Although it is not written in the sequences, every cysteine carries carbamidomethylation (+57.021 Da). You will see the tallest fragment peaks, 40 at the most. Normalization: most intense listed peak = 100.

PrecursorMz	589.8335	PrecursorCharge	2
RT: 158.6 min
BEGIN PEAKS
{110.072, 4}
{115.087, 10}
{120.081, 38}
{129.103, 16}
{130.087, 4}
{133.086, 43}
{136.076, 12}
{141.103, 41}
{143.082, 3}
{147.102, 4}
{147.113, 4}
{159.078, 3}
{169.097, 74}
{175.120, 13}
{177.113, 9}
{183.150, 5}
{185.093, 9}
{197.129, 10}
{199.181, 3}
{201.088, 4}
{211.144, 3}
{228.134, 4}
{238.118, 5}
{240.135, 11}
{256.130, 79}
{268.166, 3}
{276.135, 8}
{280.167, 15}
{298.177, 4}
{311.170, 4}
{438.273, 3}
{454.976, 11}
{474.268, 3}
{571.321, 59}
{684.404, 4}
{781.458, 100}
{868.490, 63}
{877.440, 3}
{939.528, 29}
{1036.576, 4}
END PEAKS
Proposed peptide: [+43.0058]-VPASPLPGLER, 99%
Modifications: carbamylation on the N-terminus | Matched intensity: 75% | Bonds covered: 8 of 10 | Measured neutral mass: 1177.652 Da | Order not fixed by the main ion series: G8-E10
Ions assigned: a(1) = 115.087, int. PA-CO = 141.103, b(1) = 143.082, int. AS = 159.078, int. PA = 169.097, y(1) = 175.120, int. PL-CO = 183.150, int. SP = 185.093, int. PL = 211.144, int. PAS-H2O = 238.118, b(2) = 240.135, int. PAS = 256.130, int. LPG = 268.166, int. SPL-H2O = 280.167, int. SPL = 298.177, b(3) = 311.170, y(4) = 474.268, y(5) = 571.321, y(6) = 684.404, y(7) = 781.458, y(8) = 868.490, y(9) = 939.528, y(10) = 1036.576

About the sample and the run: The sample was sourced from Homo sapiens. Proteolysis was carried out with trypsin. Fragmentation = HCD.